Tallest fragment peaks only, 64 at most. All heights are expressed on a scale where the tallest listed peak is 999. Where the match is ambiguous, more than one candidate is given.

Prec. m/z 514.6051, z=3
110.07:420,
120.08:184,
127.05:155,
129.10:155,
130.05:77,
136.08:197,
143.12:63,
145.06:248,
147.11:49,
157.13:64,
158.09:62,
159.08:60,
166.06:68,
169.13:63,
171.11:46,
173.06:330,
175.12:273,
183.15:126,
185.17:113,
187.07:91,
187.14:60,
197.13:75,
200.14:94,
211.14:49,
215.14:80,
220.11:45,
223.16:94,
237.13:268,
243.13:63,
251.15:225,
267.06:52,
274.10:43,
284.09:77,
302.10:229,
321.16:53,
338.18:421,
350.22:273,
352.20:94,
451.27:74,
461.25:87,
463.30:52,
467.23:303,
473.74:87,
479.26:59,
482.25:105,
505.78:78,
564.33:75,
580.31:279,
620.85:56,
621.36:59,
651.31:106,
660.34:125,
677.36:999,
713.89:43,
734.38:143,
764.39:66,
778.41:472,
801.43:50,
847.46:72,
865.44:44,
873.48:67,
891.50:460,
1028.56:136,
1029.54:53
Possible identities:
- DGEIVHLTPLEYR, probability 98%
Mods: none
Chemical formula: C69H108N18O22
Calculated mass: 1540.7886 Da
Mass error: +3.2 ppm
Bond coverage: 11 of 12
Observed mass: 1540.793 Da
Assignments:
ion	m/z
Imm-H	110.07
Imm-Y	136.08
a2	145.06
y1-NH3	158.09
int. GE-CO	159.08
b2	173.06
y1	175.12
int. PL-CO	183.15
int. GE	187.07
int. LT-CO	187.14
int. LT-H2O	197.13
int. PL	211.14
int. LT	215.14
int. HL-CO	223.16
int. VH	237.13
int. EI	243.13
int. HL	251.15
a3	274.10
b3-H2O	284.09
b3	302.10
y2-NH3	321.16
y2	338.18
int. IVH	350.22
int. HLT	352.20
int. VHLT	451.27
int. IVHL	463.30
y3	467.23
y8-H2O 2+	505.78
y4	580.31
y10 2+	620.85
y10 2+ 13C	621.36
b6	651.31
y5-NH3	660.34
y5	677.36
y12 2+	713.89
b7	764.39
y6	778.41
b8	865.44
y7-H2O	873.48
y7	891.50
y8	1028.56

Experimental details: Organism(s): Burkholderia sp. H5.7(2011). Recorded for this sample: strain: SRS-46; genome: SAMN08567954; material: cells; treatment: untreated (no uranium); dose: 0 µM uranium; time: 1 day; medium: 4 M medium with 0.04% yeast extract. Enzymatic digestion was performed using trypsin. The instrument used was Q Exactive.